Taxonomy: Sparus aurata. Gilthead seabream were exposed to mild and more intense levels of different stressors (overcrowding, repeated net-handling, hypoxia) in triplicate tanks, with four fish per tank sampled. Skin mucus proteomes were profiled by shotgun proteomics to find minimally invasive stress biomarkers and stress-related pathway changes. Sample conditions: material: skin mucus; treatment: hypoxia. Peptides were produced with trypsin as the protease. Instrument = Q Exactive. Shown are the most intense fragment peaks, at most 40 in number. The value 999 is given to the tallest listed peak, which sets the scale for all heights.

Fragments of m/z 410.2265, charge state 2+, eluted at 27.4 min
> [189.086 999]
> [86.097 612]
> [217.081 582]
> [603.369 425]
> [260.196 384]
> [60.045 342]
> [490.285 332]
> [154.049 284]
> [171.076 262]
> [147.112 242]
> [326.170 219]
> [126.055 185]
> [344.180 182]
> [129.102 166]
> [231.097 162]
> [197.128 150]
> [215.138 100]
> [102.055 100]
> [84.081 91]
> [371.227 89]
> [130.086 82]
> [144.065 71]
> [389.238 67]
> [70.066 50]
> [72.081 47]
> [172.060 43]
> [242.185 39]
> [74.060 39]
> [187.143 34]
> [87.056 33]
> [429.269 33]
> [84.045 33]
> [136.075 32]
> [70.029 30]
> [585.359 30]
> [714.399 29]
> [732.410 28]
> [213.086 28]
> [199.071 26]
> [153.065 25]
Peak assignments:
mz,ion
147.112,y1
260.196,y2
389.238,y3
490.285,y4
603.369,y5
732.410,y6
217.081,b2
129.102,y1-H2O
130.086,y1-NH3
242.185,y2-H2O
371.227,y3-H2O
585.359,y5-H2O
714.399,y6-H2O
199.071,b2-H2O
60.045,a1
189.086,a2
187.143,internal-IT-CO
197.128,internal-IT-H2O
213.086,internal-TE-H2O
215.138,internal-IT
231.097,internal-TE
326.170,internal-EIT-H2O
344.180,internal-EIT
74.060,immonium T
84.045,immonium E-H2O
84.081,immonium K-NH3
86.097,immonium L/I
102.055,immonium E
Best candidate: SEITEIK
Conf.: near certain, 98%
Modifications: none | Calculated mass: 818.4385 Da | Precursor error: -0.1 ppm | Measured neutral mass: 818.438 Da | Order not shown by the fragments: none